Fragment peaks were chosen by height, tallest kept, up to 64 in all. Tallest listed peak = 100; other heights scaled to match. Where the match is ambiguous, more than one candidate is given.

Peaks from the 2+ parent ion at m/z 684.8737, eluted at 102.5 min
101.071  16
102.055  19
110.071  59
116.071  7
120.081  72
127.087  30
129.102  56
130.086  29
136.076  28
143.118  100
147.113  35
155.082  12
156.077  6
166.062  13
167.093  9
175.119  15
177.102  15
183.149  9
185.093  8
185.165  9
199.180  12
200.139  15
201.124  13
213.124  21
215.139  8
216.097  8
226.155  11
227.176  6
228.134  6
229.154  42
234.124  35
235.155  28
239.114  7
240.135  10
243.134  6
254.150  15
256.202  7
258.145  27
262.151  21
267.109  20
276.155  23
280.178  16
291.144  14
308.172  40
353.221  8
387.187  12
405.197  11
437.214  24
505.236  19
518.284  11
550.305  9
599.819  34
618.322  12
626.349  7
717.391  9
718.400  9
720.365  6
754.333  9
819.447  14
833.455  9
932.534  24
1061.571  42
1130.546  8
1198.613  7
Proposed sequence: [+57.0215]-LHELTSLLEEK
Confidence: 85%
Close rivals: other, 15%
PTMs: carbamidomethylation on the N-terminus | Calculated mass: 1367.7296 Da | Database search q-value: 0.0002 | From protein: Protein POF1B (POF1B, Q8WVV4) | Measured neutral mass: 1367.733 Da
Peaks accounted for:
  147.11 y1
  276.16 y2
  405.20 y3
  518.28 y4
  718.40 y6
  819.45 y7
  932.53 y8
  1061.57 y9
  599.82 y10 2+
  308.17 b2
  437.21 b3
  550.31 b4
  129.10 y1-H2O
  130.09 y1-NH3
  258.15 y2-H2O
  387.19 y3-H2O
  720.37 b6-H2O
  833.46 b7-H2O
  143.12 a1
  280.18 a2
  199.18 int. LL-CO
  201.12 int. SL
  215.14 int. LT
  227.18 int. LL
  239.11 int. HE-CO
  243.13 int. EL
  267.11 int. HE
  102.06 Imm-E
  110.07 Imm-H

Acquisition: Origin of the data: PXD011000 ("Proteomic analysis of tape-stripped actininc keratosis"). The sample analysed here came from Homo sapiens. Sample conditions: material: skin stratum corneum (tape strip); clinical group: actinic keratosis lesion. Digestion was done with trypsin. The mass spectrometer used was Q Exactive, with HCD as the fragmentation method.